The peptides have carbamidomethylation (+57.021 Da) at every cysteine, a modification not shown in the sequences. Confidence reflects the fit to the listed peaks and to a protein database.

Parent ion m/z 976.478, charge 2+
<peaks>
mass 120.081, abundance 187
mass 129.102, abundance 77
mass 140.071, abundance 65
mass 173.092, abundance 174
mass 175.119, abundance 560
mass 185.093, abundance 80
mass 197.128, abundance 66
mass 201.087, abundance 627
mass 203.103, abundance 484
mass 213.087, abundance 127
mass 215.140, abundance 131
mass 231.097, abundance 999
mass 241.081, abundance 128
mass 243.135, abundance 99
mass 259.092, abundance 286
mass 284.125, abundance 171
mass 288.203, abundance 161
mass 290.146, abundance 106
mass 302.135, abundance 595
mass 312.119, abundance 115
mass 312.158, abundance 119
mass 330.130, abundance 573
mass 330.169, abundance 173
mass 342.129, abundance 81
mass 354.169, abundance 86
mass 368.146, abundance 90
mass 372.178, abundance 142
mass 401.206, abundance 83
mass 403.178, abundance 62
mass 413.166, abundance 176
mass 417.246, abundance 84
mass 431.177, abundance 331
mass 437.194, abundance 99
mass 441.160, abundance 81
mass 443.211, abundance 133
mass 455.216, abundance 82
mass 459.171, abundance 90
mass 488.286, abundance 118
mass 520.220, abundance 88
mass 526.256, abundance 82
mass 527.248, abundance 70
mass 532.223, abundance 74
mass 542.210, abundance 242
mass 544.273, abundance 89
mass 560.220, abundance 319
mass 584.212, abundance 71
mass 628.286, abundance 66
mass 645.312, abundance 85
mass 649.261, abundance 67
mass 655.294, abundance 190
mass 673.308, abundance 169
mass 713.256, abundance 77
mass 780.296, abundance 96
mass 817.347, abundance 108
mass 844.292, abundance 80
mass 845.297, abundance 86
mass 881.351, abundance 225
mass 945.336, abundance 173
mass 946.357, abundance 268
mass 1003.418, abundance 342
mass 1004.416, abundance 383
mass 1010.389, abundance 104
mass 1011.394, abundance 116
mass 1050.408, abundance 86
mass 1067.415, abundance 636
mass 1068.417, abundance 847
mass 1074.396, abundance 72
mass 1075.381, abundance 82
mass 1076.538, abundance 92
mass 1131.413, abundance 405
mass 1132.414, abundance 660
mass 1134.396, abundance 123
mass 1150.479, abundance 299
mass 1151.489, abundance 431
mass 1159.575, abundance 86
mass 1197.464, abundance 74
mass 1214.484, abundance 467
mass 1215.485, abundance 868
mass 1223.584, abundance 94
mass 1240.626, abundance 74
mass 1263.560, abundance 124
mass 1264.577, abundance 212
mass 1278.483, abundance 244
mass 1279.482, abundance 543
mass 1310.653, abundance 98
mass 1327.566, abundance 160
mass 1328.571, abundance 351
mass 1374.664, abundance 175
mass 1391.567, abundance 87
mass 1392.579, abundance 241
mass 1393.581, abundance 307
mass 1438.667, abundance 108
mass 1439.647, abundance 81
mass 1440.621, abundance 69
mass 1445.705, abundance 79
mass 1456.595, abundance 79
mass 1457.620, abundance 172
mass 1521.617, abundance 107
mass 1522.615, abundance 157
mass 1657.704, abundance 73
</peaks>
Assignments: 175.119 y1+; 197.128 b2-H2O+; 215.140 b2+; 288.203 y2+; 312.158 b3-H2O+; 330.169 b3+; 417.246 y3+; 488.286 y4+; 1076.538 y9+; 1159.575 y10-CH4SO+; 1223.584 y10+; 1374.664 y12-CH4SO+; 1438.667 y12+; 1445.705 y13-CH4SO+
Interpretation: LTDLASQM(+15.99)AEM(+15.99)QLAELR
Reliability: 90%
Modified residues: oxidation on M8 and oxidation on M11
Molecular formula: C80H138N22O30S2
Theoretical neutral mass: 1950.9391 Da
Matched intensity: 10%
Neutral mass: 1950.941 Da
Residues whose order the peaks leave open: L1-T2, L4-A5, S6-Q7, A9-L13

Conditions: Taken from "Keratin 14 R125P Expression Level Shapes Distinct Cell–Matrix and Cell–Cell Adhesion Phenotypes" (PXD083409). The origin of the sample is Homo sapiens. Cells grown 72 h, crosslinked with DTBP, lysed in RIPA, cell bodies washed off, adhesion complexes scraped, acetone-precipitated, in-gel trypsin digested; nanoLC-MS/MS (UltiMate 3000, Q Exactive HF, 60 min gradient), Mascot/Scaffold spectral counting. The sample: material: integrin adhesion complexes from keratinocytes; time: 72 h culture; extract: DTBP-crosslinked integrin adhesion complex isolation, in-gel trypsin digestion. The peptides result from digestion with trypsin. For these measurements the instrument was Q Exactive HF.